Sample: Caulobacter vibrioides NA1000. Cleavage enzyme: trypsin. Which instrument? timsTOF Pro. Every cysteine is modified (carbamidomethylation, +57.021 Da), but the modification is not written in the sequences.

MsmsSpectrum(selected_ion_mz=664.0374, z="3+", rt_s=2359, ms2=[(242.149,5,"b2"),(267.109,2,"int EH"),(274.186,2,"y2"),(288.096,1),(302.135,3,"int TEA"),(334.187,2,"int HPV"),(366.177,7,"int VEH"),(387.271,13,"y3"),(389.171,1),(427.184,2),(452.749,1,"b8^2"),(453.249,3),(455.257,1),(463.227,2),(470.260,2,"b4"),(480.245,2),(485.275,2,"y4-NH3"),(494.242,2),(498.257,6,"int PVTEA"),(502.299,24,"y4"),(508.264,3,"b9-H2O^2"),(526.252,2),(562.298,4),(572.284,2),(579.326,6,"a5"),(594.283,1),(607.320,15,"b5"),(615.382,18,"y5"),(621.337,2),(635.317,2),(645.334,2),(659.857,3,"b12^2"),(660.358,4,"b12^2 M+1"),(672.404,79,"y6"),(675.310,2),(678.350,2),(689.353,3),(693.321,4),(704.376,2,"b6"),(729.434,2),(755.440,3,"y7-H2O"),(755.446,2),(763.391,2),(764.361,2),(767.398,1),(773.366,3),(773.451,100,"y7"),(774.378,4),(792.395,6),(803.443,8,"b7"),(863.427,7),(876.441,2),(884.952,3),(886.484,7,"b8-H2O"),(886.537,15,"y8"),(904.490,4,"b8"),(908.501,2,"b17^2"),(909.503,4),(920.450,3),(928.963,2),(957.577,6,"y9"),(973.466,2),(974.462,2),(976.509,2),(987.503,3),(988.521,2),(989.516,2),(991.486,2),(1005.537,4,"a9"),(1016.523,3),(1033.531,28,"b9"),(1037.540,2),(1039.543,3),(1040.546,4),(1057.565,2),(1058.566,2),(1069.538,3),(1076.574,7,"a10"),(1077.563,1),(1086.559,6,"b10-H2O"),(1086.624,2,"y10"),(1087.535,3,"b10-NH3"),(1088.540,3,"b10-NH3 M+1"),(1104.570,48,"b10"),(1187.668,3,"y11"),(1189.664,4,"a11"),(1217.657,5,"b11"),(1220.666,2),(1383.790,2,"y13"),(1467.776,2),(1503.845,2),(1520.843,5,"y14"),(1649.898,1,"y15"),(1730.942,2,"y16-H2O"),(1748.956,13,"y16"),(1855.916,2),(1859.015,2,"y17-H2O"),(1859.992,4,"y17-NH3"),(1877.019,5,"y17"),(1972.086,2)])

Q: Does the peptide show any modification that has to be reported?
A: The answer is no.

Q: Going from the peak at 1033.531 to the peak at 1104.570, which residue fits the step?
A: Subtraction gives 71.039, which matches the residue mass of alanine (A) (71.037).

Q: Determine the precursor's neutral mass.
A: (m/z − 1.00728) × 3 = 1989.090 Da.

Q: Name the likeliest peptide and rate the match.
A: LQVEHPVTEAITGIDLVR (99%)

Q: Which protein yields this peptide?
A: Biotin carboxylase (CCNA_01961, A0A0H3CAS3), residues 292 to 309.

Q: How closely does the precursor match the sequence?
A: The theoretical m/z is 664.0371, which gives an error of +0.4 ppm.

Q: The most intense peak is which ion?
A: That peak, m/z 773.451, is y7: the last 7 residues (TGIDLVR), charge 1+.